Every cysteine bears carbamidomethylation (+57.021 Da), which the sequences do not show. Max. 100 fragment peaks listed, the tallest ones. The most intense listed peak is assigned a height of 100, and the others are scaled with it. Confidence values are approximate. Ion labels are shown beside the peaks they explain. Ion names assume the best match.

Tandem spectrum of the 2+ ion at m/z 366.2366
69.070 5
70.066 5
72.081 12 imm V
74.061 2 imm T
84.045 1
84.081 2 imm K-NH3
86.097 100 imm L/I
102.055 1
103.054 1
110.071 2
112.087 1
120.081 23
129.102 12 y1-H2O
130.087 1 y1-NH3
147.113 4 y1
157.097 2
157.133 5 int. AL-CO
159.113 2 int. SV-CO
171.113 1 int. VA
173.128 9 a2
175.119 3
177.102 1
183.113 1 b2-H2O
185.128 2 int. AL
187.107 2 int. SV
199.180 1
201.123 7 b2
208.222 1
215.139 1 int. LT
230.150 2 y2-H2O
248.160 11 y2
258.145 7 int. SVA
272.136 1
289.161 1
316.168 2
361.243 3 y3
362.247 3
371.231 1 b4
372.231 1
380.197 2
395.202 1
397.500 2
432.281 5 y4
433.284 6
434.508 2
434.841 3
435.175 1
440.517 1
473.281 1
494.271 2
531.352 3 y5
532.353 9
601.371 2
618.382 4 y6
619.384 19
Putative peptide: ISVALTK
Confidence: 99%
Alternatives: none found
Calculated mass: 730.4589 Da; Precursor mass error: -0.3 ppm; Explained intensity: 65%; Bond coverage: 6 of 6; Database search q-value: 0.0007; Taxon: Amycolatopsis mediterranei; Precursor neutral mass: 730.459 Da; Residues whose order the peaks leave open: none

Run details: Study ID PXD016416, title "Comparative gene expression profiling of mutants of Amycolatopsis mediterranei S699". Taxon: Amycolatopsis mediterranei S699. Experimental condition: material: cells. Digestion was done with trypsin. Run on Q Exactive.